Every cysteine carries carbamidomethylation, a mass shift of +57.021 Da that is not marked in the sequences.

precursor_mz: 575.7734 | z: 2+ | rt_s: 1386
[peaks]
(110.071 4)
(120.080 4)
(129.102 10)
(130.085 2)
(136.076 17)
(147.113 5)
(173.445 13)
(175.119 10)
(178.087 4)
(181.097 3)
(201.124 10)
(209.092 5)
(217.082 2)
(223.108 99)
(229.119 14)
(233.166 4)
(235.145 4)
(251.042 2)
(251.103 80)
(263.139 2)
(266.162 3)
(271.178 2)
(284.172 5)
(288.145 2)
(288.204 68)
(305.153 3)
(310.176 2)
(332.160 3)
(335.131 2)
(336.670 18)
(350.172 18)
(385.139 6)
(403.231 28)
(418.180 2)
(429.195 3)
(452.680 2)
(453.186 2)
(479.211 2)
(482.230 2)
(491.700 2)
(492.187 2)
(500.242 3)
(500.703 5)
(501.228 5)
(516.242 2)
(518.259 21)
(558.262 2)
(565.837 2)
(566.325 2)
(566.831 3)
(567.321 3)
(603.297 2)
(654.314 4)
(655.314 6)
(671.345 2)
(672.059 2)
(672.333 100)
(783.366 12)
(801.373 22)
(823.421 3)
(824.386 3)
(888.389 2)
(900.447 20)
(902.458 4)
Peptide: SYVEPGN[+0.9840]DLR
Chance of being right: 0.99
Competing matches: none found
Mods: deamidation on N7; Calculated monoisotopic mass: 1149.5302 Da; Error: +1.8 ppm; Intensity explained: 82%; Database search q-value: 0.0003; Protein: Chaperone protein DnaJ (dnaJ, Q8RH03); Organism: Fusobacterium nucleatum; Precursor neutral mass: 1149.532 Da; Order not shown by the fragments: S1-Y2
Peak annotations: y1 = 175.119, y2 = 288.204, y3 = 403.231, y4 = 518.259, y5 2+ = 288.145, y6 = 672.333, y6 2+ = 336.670, y7 = 801.373, y8 = 900.447, b2 = 251.103, b3 = 350.172, b4 = 479.211, y2-NH3 = 271.178, y4-H2O = 500.242, y4-NH3 = 501.228, y6-NH3 = 655.314, y7-H2O = 783.366, b3-H2O = 332.160, b5-H2O = 558.262, a2 = 223.108, internal VE-CO = 201.124, internal VE = 229.119, internal YV-CO = 235.145, internal YV = 263.139, internal PGN[+0.9840]D = 385.139, Imm-Y = 136.076

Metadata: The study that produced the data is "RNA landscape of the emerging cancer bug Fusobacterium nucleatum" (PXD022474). Taxon: Fusobacterium nucleatum subsp. nucleatum ATCC 23726. Proteins alkylated, acetone precipitated and trypsin digested; peptides desalted and analysed by nano LC-MS/MS on an Orbitrap Fusion with PicoView ion source. Sample conditions: strain: ATCC 23726. Proteins were proteolysed with trypsin. Fragmentation was carried out by HCD, with Orbitrap Fusion as the instrument.